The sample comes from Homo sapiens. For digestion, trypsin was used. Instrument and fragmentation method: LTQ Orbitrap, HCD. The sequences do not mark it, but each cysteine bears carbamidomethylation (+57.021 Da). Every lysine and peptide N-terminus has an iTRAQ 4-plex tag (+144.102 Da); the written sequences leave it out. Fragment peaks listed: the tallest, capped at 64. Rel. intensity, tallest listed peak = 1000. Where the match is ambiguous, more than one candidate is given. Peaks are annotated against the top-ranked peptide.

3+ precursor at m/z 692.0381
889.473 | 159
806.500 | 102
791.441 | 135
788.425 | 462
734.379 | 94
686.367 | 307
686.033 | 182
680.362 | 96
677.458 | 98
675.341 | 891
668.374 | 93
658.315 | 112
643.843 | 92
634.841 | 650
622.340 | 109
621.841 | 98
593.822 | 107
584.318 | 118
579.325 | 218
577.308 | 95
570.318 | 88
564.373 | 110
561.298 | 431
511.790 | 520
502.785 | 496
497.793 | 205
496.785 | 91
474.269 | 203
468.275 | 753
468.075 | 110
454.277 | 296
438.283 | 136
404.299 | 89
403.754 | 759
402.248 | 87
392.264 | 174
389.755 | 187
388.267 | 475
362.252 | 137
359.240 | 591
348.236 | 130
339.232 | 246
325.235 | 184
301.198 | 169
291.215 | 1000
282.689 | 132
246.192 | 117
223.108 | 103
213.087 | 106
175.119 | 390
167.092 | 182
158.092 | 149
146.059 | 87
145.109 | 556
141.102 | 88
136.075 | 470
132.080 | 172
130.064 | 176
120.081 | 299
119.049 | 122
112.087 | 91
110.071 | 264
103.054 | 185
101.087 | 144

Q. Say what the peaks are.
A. 175.119 is y1; 359.240 is y3; 474.269 is y4; 561.298 is y5; 675.341 is y6; 788.425 is y7; 889.473 is y8; 564.373 is b2; 282.689 is b2++; 677.458 is b3; 339.232 is b3++; 806.500 is b4; 403.754 is b4++; 468.275 is b5++; 511.790 is b6++; 643.843 is b8++; 158.092 is y1-NH3; 658.315 is y6-NH3; 502.785 is b6-H2O++; 584.318 is b7-H2O++; 634.841 is b8-H2O++; 686.033 is p-H2O+++; 686.367 is p-NH3+++; 112.087 is imm. R-NH3; 120.081 is imm. F; 136.075 is imm. Y; 145.109 is whole tag

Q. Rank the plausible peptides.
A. FKLEESYTLNSDLAR 99%